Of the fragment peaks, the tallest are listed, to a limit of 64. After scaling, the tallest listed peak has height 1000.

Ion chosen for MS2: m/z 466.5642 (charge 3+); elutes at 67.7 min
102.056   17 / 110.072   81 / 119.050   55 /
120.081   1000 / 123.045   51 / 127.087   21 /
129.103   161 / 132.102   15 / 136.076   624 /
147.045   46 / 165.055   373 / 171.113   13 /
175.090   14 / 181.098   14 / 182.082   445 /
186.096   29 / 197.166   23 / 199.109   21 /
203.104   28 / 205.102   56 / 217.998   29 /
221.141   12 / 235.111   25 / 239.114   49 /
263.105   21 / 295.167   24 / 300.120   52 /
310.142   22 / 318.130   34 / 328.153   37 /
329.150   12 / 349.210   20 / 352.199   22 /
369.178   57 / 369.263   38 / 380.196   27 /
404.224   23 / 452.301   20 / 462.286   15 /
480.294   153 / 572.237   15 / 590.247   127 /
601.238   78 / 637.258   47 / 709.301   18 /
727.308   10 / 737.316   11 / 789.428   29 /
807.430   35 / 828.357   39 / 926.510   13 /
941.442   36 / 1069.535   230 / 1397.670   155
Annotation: y1 +Y (182.082); y2 +F (329.150); b4 (480.294); b7++ +PTE (404.224); b9 +FD (1069.535); b4-H2O (462.286); b7-H2O (789.428); a4 (452.301); prec (1397.670); internal PT-CO (171.113); internal PT-H2O (181.098); internal PT (199.109); internal TH (239.114); internal FD (263.105); internal PTE-H2O (310.142); internal PTE (328.153); internal ITH (352.199); internal PTEFD (590.247); internal PTEFDF (737.316); imm(E) (102.056); imm(H) (110.072); imm(F) (120.081); imm(Y) (136.076)
Peptide: KITHPTEFDFY, fairly confident
Calculated monoisotopic mass: 1396.6663 Da | Intensity explained: 68% | Bonds covered: 4 of 10 | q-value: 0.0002 | Protein match: Protein argonaute-2 (AGO2, Q9UKV8) | Order not fixed by the main ion series: K1-H4, P5-E7, F8-D9

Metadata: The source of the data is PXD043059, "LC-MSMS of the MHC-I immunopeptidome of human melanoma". organism=Homo sapiens. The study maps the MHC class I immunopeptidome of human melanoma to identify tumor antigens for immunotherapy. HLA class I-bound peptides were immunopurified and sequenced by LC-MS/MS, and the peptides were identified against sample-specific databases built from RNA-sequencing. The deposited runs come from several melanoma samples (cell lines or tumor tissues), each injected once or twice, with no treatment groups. Sample conditions: extract: MHC class I immunoprecipitated peptides. The peptides were not produced by a protease digestion step. Measured on orbitrap.